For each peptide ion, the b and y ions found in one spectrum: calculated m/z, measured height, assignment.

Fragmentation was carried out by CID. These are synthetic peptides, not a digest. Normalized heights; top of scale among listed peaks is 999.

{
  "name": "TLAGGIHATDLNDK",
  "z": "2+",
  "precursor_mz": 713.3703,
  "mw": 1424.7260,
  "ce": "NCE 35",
  "peak_mz": [215.139,262.140,286.176,343.198,361.203,376.183,400.219,457.222,469.241,489.267,513.303,513.764,542.275,570.786,582.804,604.294,606.304,640.318,650.362,662.846,705.341,721.399,776.378,822.447,913.437,937.474,1026.521,1050.558,1083.543,1140.564,1164.601,1211.601,1279.628],
  "int": [33,36,18,19,5,51,38,68,10,390,65,65,64,278,8,80,999,9,153,76,261,56,320,74,756,375,70,76,84,138,74,238,140],
  "ann": ["b2","y2","b3","b4","b8++","y3","b5","y8++","b10++","y4","b6","y9++","y10++","y11++","b12++","y5","y12++","b13++","b7","y13++","y6","b8","y7","b9","y8","b10","y9","b11","y10","y11","b12","y12","b13"]
}

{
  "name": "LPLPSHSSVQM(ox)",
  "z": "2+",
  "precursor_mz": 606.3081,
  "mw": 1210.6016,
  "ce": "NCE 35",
  "peak_mz": [211.144,294.112,323.190,324.228,352.655,393.180,396.171,410.222,421.281,444.698,459.756,480.212,501.240,508.313,523.785,549.766,567.244,645.372,704.303,732.404,791.335,819.436,888.388,918.504,1001.472,1046.563,1098.525],
  "int": [209,227,2,249,1,68,2,14,8,57,56,53,255,44,600,412,107,135,47,77,35,90,999,679,195,737,16],
  "ann": ["b2","y2","b6++","b3","y6++","y3","y7++","b8++","b4","y8++","b9++","y4","y9++","b5","b10++","y10++","y5","b6","y6","b7","y7","b8","y8","b9","y9","b10","y10"]
}

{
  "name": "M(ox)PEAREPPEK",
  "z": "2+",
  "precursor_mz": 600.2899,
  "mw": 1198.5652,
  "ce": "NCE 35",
  "peak_mz": [245.095,276.155,300.155,301.142,365.663,373.208,374.138,413.725,414.189,445.175,462.716,470.261,478.246,527.237,730.319,755.405,826.442,827.372,924.424,955.484,1052.537,1053.467],
  "int": [51,6,1,1,2,69,86,81,81,24,22,977,197,217,999,59,217,144,6,54,37,173],
  "ann": ["b2","y2","y5++","b5++","b6++","y3","b3","y7++","b7++","b4","b8++","y4","y8++","b9++","b6","y6","y7","b7","b8","y8","y9","b9"]
}

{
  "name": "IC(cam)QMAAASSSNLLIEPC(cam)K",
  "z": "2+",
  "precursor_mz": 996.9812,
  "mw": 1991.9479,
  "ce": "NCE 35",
  "peak_mz": [307.143,402.181,404.196,533.221,533.239,537.287,604.258,624.319,646.323,675.295,695.356,746.332,759.407,796.395,833.364,860.424,872.491,920.396,940.439,986.534,1007.428,1073.566,1121.471,1160.598,1234.555,1247.630,1318.667,1347.640,1389.704,1460.724,1460.741,1589.766,1591.782,1686.819,1719.840,1846.850],
  "int": [120,63,624,659,659,55,56,16,274,111,39,242,303,23,208,196,61,157,69,83,15,253,63,354,179,635,318,174,286,999,999,579,198,83,10,19],
  "ann": ["y2","b3","y3","b4","y4","y9++","b5","y11++","y5","b6","y13++","b7","y6","y15++","b8","y16++","y7","b9","y17++","y8","b10","y9","b11","y10","b12","y11","y12","b13","y13","b14","y14","b15","y15","b16","y16","b17"]
}

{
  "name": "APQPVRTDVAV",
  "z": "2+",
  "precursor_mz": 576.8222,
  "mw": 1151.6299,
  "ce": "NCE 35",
  "peak_mz": [169.097,189.123,288.192,297.156,325.193,375.716,380.222,394.208,403.219,433.230,482.764,492.777,493.277,504.266,518.283,541.304,649.378,660.367,750.426,759.436,856.489,865.453,964.521,984.547,1035.558],
  "int": [19,66,37,104,17,16,21,6,39,95,373,97,59,205,999,500,70,59,55,22,798,95,166,109,52],
  "ann": ["b2","y2","y3","b3","b6++","b7++","y7++","b4","y4","b8++","b9++","y9++","b5","y5","b10++","y10++","b6","y6","b7","y7","y8","b8","b9","y9","b10"]
}

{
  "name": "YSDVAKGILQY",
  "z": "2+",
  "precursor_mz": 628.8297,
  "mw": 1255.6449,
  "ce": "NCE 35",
  "peak_mz": [182.081,251.103,310.140,361.179,361.216,366.130,396.734,423.224,465.198,474.263,503.782,536.235,536.308,538.293,547.298,593.329,664.330,721.352,721.424,792.461,834.436,891.530,947.520,1006.557,1075.578,1093.589],
  "int": [38,48,150,1,1,100,1,199,157,65,8,171,171,999,25,120,145,145,145,312,409,66,624,129,195,16],
  "ann": ["y1","b2","y2","b7++","y6++","b3","y7++","y3","b4","b9++","y9++","b5","y4","b10++","y10++","y5","b6","b7","y6","y7","b8","y8","b9","y9","b10","y10"]
}

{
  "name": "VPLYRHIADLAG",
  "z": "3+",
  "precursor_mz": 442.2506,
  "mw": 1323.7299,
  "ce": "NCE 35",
  "peak_mz": [147.076,197.128,260.160,310.213,315.192,348.687,375.187,446.225,473.276,475.782,508.270,533.296,564.812,589.838,613.338,625.356,629.377,696.367,766.436,879.520],
  "int": [10,1,1,1,1,1,1,1,1,4,1,36,7,459,10,999,1,1,1,1],
  "ann": ["y2","b2","y3","b3","b5++","y7++","y4","y5","b4","b8++","y9++","b9++","y10++","b10++","y11++","b11++","b5","y7","b6","b7"]
}

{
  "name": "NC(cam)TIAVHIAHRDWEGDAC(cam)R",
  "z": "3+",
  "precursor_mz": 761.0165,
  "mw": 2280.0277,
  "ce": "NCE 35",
  "peak_mz": [261.110,275.081,289.621,335.150,354.142,376.129,406.187,447.182,455.234,489.213,521.214,559.282,560.250,578.235,582.746,637.333,651.276,659.318,686.794,707.278,743.336,787.886,796.377,880.918,893.357,909.461,973.950,980.498,1008.384,1053.965,1084.000,1117.557,1164.485,1273.658,1388.685,1485.665],
  "int": [22,120,8,26,12,61,266,16,25,41,13,26,68,113,163,100,196,66,430,135,999,113,90,32,211,120,19,87,97,26,30,33,2,2,26,1],
  "ann": ["y4++","b2","y5++","y2","y6++","b3","y3","y7++","b8++","b4","y4","b10++","b5","y5","y9++","b11++","y10++","b6","y11++","y6","y12++","b13++","b7","b15++","y7","b8","b17++","b9","y8","b18++","y18++","b10","y9","b11","b12","y12"]
}

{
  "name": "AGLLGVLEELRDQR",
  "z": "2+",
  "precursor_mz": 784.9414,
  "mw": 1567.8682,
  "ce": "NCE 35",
  "peak_mz": [242.150,303.178,355.234,412.255,418.204,473.241,511.324,529.783,574.306,576.343,579.317,607.828,624.408,664.370,687.390,697.886,720.912,749.423,753.451,816.432,882.493,945.475,995.577,1058.559,1151.678,1157.627,1214.649,1266.705,1327.733,1394.764,1440.817],
  "int": [4,396,6,16,22,4,21,4,7,2,14,19,9,19,54,6,20,9,37,38,14,15,3,15,33,3,5,999,1,36,1],
  "ann": ["b3","y2","b4","b5","y3","y7++","b6","y8++","y4","b11++","y9++","y10++","b7","y11++","y5","b13++","y12++","y13++","b8","y6","b9","y7","b10","y8","b11","y9","y10","b12","y11","b13","y12"]
}

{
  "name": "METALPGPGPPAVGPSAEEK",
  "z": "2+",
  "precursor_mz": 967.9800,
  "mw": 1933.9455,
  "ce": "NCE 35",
  "peak_mz": [276.155,362.138,405.198,433.175,476.235,492.753,541.280,546.259,563.267,569.791,618.317,643.312,646.828,660.320,695.354,700.333,717.341,751.896,787.415,797.386,816.410,837.938,854.408,887.447,902.460,951.460,984.500,1048.513,1081.552,1119.550,1138.574,1218.619,1235.627,1275.640,1292.648,1372.693,1389.701,1459.725,1502.785,1530.762,1573.822,1659.805,1674.870,1788.847,1803.912],
  "int": [1,11,5,18,5,1,17,99,2,3,48,9,12,26,703,19,137,99,10,2,69,27,27,6,3,6,19,2,85,46,15,100,105,24,50,3,999,4,17,12,2,13,1,11,1],
  "ann": ["y2","b3","y3","b4","y4","y10++","y11++","b5","y5","y12++","y13++","b6","y14++","y6","y15++","b7","y7","y16++","y17++","b8","y8","y18++","b9","y9","y19++","b10","y10","b11","y11","b12","y12","b13","y13","b14","y14","b15","y15","b16","y16","b17","y17","b18","y18","b19","y19"]
}